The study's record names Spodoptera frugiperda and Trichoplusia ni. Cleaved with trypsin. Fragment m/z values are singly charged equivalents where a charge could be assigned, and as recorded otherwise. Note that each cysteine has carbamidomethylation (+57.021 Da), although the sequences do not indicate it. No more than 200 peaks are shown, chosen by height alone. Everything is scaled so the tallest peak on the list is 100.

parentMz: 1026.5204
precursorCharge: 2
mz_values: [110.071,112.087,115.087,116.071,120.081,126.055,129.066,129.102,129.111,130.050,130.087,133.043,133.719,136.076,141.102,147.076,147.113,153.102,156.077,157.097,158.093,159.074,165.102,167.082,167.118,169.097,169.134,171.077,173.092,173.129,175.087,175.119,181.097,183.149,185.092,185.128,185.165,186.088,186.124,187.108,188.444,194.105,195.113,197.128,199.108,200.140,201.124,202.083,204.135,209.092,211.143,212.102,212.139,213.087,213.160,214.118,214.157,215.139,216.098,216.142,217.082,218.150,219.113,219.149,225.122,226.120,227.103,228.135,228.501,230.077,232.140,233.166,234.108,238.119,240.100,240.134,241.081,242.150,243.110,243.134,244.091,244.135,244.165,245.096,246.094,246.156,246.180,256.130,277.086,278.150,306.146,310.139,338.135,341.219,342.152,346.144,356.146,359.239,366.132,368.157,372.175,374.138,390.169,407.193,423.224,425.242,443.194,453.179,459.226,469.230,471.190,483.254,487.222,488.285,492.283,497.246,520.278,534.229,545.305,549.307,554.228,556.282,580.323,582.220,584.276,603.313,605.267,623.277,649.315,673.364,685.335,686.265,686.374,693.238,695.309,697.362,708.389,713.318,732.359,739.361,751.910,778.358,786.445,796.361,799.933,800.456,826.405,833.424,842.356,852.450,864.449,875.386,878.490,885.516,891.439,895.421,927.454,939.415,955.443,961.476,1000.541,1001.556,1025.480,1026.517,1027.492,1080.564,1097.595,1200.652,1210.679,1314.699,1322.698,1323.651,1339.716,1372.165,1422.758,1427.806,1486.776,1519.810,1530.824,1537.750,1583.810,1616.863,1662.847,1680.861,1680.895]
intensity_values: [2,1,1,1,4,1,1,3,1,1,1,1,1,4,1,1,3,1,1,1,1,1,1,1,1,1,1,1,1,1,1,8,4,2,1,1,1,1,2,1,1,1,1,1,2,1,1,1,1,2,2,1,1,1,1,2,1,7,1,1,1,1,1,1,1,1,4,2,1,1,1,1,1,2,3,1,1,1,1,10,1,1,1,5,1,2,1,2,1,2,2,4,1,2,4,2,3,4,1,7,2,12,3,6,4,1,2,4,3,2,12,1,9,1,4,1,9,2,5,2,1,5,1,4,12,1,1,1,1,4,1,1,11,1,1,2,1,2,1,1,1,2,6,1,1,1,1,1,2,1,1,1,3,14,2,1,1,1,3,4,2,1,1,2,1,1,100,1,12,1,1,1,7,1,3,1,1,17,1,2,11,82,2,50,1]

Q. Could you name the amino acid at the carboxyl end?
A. Arginine (R).

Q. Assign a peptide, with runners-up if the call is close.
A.
1) LEEPPM[Oxidation]EIPDVLQGEIAR | 99%

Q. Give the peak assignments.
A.
112.09: Imm-R-NH3
158.09: y1-NH3
167.12: int(PP-CO)
175.12: y1
183.15: int(IP-CO)
185.09: int(PD-CO)
185.13: int(IA)
185.17: int(VL-CO)
186.09: int(QG)
195.11: int(PP)
199.11: int(EP-CO)
209.09: int(EP-H2O)
211.14: int(IP)
213.09: int(PD)
213.16: int(VL)
214.16: int(LQ-CO)
215.14: a2
216.14: a2 13C
225.12: b2-H2O
227.10: int(EP)
242.15: int(LQ)
243.13: b2
244.14: b2 13C
245.10: int(PM[Oxidation])
246.16: y2
277.09: int(M[Oxidation]E)
338.14: int(EEP-H2O)
341.22: int(VLQ)
356.15: int(EEP)
359.24: y3
372.18: b3
374.14: int(PM[Oxidation]E)
390.17: int(M[Oxidation]EI)
425.24: int(IPDV)
469.23: b4
471.19: int(EPPM[Oxidation])
487.22: int(PM[Oxidation]EI)
488.29: y4
545.31: y5
584.28: int(PPM[Oxidation]EI)
649.32: b6-CH4SO
673.36: y6
695.31: b6-H2O
713.32: b6
778.36: b7-CH4SO
786.45: y7
842.36: b7
885.52: y8
927.45: a8
955.44: b8
1000.54: y9
1026.52: prec^2
1080.56: y10-NH3
1097.60: y10
1210.68: y11
1322.70: y12-NH3
1339.72: y12
1422.76: y13-CH4SO
1519.81: y14-CH4SO
1583.81: y14
1616.86: y15-CH4SO
1662.85: y15-H2O
1680.86: y15

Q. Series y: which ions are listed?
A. y1, y2, y3, y4, y5, y6, y7, y8, y9, y10, y11, y12, y14 and y15.